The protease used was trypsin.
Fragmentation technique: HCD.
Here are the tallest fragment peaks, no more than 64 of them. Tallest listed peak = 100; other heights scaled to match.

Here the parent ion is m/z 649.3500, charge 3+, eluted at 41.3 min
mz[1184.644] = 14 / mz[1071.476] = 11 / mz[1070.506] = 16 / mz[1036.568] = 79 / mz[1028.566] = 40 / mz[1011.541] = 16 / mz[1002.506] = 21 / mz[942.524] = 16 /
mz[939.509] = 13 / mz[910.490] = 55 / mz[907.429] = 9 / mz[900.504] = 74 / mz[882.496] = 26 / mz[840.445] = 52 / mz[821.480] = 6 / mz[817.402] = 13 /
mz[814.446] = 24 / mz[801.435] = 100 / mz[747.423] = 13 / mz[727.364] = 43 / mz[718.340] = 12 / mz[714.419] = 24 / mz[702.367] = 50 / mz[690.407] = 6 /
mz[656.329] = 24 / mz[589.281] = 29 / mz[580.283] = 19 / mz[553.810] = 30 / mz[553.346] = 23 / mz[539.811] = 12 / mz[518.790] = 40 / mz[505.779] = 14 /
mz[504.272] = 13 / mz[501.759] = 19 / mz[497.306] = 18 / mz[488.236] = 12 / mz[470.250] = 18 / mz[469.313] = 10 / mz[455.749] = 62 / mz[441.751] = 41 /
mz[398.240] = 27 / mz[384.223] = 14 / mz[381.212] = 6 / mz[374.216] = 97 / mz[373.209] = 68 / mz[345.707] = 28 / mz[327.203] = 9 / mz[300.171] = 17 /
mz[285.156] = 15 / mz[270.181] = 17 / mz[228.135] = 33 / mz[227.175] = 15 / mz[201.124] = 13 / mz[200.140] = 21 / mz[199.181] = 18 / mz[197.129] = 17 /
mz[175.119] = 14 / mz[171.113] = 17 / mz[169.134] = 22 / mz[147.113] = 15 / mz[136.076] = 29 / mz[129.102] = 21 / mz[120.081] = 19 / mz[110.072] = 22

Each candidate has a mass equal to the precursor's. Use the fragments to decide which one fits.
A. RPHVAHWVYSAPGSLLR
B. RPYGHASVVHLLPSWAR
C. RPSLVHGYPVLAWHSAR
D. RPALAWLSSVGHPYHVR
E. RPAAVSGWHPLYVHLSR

C
Counting the matched b and y ions gives 1 for A, 2 for B, 17 for C, 1 for D and 1 for E.

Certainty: probable
Peaks accounted for: imm(H) (110.072), imm(Y) (136.076), y1 (175.119), b6 2+ (345.707), b7 2+ (374.216), b8 2+ (455.749), y4 (470.250), b9 2+ (504.272), y9 2+ (518.790), b5 (553.346), b10 2+ (553.810), y5 (656.329), b6 (690.407), y6 (727.364), b7 (747.423), y7 (840.445), a8 (882.496), b8 (910.490), y8 (939.509), y9 (1036.568)